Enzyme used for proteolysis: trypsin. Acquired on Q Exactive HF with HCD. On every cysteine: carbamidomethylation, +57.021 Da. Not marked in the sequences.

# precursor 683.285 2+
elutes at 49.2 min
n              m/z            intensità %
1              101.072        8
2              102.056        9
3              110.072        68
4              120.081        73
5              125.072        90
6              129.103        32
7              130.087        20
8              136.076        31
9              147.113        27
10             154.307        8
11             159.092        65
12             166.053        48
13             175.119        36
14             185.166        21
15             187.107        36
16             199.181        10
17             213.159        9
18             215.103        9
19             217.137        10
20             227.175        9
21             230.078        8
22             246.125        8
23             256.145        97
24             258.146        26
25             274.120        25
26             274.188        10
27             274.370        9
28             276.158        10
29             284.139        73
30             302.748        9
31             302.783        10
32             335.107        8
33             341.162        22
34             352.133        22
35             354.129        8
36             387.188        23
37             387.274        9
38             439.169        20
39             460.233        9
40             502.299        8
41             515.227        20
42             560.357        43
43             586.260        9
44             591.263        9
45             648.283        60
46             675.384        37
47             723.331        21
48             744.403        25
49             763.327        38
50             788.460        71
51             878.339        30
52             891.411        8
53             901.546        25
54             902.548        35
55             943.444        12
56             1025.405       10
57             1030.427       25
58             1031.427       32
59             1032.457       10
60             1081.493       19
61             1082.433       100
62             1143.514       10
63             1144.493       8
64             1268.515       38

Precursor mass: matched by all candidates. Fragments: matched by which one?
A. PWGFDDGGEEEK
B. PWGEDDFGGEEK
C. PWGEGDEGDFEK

Final answer: A, PWGFDDGGEEEK. Per candidate, the matched b and y ions number 10 for A, 7 for B and 7 for C.

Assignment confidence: 0.99
Assigned peaks: {"Imm-E": 102.056, "Imm-F": 120.081, "y1-H2O+": 129.103, "y1-NH3+": 130.087, "y1+": 147.113, "Imm-W": 159.092, "DGG internal": 230.078, "a2+": 256.145, "y2-H2O+": 258.146, "y2+": 276.158, "b2+": 284.139, "b3+": 341.162, "y3-H2O+": 387.188, "y5+": 591.263, "y6+": 648.283, "y8+": 878.339, "y9+": 1025.405, "y10+": 1082.433, "y11+": 1268.515}